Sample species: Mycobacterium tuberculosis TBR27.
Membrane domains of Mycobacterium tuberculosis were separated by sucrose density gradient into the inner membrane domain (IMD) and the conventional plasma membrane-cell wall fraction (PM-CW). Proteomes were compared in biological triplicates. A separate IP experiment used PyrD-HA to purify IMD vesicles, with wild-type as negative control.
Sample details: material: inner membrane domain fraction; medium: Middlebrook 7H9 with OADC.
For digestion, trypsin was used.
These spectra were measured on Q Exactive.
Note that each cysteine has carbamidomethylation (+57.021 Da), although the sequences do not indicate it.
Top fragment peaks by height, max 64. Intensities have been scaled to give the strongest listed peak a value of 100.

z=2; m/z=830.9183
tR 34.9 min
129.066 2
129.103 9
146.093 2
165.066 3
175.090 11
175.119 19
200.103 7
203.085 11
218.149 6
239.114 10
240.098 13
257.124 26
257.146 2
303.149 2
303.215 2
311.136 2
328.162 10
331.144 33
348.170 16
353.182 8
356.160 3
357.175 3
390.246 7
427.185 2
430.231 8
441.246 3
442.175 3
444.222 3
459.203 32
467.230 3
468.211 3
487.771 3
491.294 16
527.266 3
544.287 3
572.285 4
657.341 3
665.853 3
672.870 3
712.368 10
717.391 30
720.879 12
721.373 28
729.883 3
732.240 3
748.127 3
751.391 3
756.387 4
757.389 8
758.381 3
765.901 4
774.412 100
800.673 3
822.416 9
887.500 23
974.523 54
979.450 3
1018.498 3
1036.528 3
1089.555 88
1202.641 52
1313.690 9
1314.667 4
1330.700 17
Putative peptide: MAQQIDSLGPETSKR, 99%
Precursor mass error: -1.8 ppm
Share of listed intensity explained: 80%
Precursor neutral mass: 1659.822 Da
Order taken from the database: M1-A2, P10-E11
Matched peaks:
129.066 2 = unknown
129.103 9 = unknown
146.093 2 = unknown
165.066 3 = unknown
175.090 11 = a2
175.119 19 = y1
200.103 7 = int. AQ
203.085 11 = b2
218.149 6 = unknown
239.114 10 = unknown
240.098 13 = unknown
257.124 26 = int. QQ
257.146 2 = unknown
303.149 2 = a3
303.215 2 = y2
311.136 2 = unknown
328.162 10 = int. AQQ
331.144 33 = b3
348.170 16 = unknown
353.182 8 = unknown
356.160 3 = unknown
357.175 3 = int. QID
390.246 7 = y3
427.185 2 = unknown
430.231 8 = unknown
441.246 3 = int. AQQI
442.175 3 = b4-NH3
444.222 3 = unknown
459.203 32 = b4
467.230 3 = unknown
468.211 3 = unknown
487.771 3 = y9²⁺
491.294 16 = y4
527.266 3 = unknown
544.287 3 = a5
572.285 4 = b5
657.341 3 = y12-NH3²⁺
665.853 3 = y12²⁺
672.870 3 = unknown
712.368 10 = unknown
717.391 30 = y6
720.879 12 = y13-H2O²⁺
721.373 28 = y13-NH3²⁺
729.883 3 = y13²⁺
732.240 3 = unknown
748.127 3 = unknown
751.391 3 = unknown
756.387 4 = unknown
757.389 8 = y7-NH3
758.381 3 = y7-NH3 iso1
765.901 4 = unknown
774.412 100 = y7
800.673 3 = unknown
822.416 9 = prec-NH3²⁺
887.500 23 = y8
974.523 54 = y9
979.450 3 = unknown
1018.498 3 = unknown
1036.528 3 = unknown
1089.555 88 = y10
1202.641 52 = y11
1313.690 9 = unknown
1314.667 4 = unknown
1330.700 17 = y12